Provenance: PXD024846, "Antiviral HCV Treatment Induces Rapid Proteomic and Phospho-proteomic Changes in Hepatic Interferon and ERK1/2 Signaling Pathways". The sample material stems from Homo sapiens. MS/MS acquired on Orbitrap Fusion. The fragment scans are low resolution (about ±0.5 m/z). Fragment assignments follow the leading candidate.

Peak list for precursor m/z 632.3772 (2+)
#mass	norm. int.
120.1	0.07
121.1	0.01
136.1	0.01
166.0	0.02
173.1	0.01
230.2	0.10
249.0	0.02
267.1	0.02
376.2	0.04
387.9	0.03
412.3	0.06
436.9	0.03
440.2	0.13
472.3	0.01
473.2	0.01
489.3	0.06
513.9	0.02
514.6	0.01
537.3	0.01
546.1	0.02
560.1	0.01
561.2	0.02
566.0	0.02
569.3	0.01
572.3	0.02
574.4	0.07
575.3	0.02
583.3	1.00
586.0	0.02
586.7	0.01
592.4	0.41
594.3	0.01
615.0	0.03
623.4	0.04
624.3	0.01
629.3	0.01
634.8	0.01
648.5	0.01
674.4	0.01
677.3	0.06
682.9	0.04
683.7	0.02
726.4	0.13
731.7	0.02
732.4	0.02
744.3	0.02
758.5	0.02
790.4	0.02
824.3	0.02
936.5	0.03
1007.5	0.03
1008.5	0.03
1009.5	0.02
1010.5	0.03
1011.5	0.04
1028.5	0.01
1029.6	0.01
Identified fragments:
376.2 → y1
412.3 → a2
440.2 → b2
489.3 → y2
572.3 → y3-H3PO4
583.3 → parent-H3PO4++
623.4 → parent-H2O++
629.3 → y4-H3PO4
677.3 → b5-H3PO4
726.4 → y5-H3PO4
790.4 → b6-H3PO4
824.3 → y5
Best candidate: (tmt)-PLPGT(ph)LK(tmt) (fair)